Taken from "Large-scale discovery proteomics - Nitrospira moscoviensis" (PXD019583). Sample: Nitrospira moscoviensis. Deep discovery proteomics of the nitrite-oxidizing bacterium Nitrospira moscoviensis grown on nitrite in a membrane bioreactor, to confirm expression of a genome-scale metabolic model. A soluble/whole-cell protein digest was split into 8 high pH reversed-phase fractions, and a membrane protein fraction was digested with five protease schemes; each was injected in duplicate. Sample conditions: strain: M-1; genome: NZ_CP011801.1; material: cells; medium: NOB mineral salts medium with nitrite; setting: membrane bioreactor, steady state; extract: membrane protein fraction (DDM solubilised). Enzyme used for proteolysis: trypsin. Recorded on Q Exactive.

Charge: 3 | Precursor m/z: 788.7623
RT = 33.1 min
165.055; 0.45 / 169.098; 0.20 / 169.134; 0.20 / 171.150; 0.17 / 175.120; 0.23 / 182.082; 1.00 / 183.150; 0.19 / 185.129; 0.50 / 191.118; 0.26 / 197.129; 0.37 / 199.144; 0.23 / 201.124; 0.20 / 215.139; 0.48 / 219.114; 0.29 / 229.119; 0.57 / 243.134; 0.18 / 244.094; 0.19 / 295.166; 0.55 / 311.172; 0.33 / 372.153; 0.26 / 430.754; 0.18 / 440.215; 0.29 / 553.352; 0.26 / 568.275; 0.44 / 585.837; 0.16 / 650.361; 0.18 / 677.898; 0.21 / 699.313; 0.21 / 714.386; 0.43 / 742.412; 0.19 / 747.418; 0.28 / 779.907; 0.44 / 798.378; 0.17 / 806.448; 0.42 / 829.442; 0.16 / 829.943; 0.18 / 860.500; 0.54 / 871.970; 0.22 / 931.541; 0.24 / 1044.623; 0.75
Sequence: ALPAKEHIALPVNEQMVVELY
Estimated confidence: 99%
Modified residues: none | Formula: C108H174N26O31S | Bond coverage: 10 of 20 | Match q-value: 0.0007 | Protein match: Small ribosomal subunit protein uS4 (rpsD, A0A0K2G9P3) | Specificity: one end was not made by the enzyme | Residues the ladder does not order: A1-L2, P3-H7, P11-N13, E14-Q15, V17-E19
Ion assignments:
182.082,y1
1044.623,b10
295.166,y2
860.500,b8
185.129,b2
568.275,int PVNEQ
806.448,b15++
311.172,int PVN
440.215,int PVNE
747.418,b7
372.153,int NEQ
931.541,b9
871.970,b16++
699.313,int PVNEQM
677.898,b13++
430.754,b8++